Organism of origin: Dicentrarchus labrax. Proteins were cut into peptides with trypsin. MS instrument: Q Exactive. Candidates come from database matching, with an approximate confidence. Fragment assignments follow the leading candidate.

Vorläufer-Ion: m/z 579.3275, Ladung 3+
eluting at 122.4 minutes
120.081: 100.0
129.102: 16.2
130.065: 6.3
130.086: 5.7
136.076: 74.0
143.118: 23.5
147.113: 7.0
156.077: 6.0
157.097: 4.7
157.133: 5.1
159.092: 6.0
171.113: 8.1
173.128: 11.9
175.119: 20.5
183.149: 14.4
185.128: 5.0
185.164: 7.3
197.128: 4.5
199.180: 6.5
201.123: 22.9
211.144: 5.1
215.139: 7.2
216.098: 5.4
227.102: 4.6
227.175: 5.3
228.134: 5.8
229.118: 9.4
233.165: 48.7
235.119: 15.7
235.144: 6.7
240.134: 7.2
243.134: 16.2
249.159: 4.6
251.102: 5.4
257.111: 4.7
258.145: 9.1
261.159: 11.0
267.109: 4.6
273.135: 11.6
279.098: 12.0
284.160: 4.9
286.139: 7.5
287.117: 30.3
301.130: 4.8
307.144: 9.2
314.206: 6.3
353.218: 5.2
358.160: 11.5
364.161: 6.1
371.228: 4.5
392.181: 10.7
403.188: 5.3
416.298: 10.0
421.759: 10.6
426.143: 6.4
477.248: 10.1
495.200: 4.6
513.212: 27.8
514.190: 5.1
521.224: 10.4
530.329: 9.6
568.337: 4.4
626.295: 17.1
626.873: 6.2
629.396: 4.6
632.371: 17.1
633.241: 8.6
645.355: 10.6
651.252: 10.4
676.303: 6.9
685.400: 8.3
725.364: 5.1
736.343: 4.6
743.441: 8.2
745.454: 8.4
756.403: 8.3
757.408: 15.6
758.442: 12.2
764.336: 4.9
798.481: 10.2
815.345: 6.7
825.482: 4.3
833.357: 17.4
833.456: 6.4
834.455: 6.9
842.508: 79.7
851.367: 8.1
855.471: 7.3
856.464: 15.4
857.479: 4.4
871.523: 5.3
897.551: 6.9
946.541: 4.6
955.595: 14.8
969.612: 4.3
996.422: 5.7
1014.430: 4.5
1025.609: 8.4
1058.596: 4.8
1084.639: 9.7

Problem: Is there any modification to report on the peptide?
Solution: No modifications to list.

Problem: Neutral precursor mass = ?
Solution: Taking the proton mass 1.00728 off the m/z and then multiplying by 3 gives 1734.961 Da.

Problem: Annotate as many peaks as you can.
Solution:
  175.119 y1 +R
  416.298 y3 +KI
  632.371 y5 +TD
  745.454 y6 +I
  842.508 y7 +P
  421.759 y7 2+
  955.595 y8 +L
  1084.639 y9 +E
  261.159 b2 +FL
  825.482 y7-NH3
  233.165 a2
  358.160 internal DLE
  392.181 internal LYD
  521.224 internal YDLE
  120.081 Imm-F
  136.076 Imm-Y

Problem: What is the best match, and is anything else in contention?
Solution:
- FLYDLELPITDKIR - near certain, 99%
Apparently also in the isolation window: VGELIDLLER (2+, m/z 578.83): b2 157.097, b3 286.139, y4 530.329, y5 645.355, y6 758.442, y7 871.523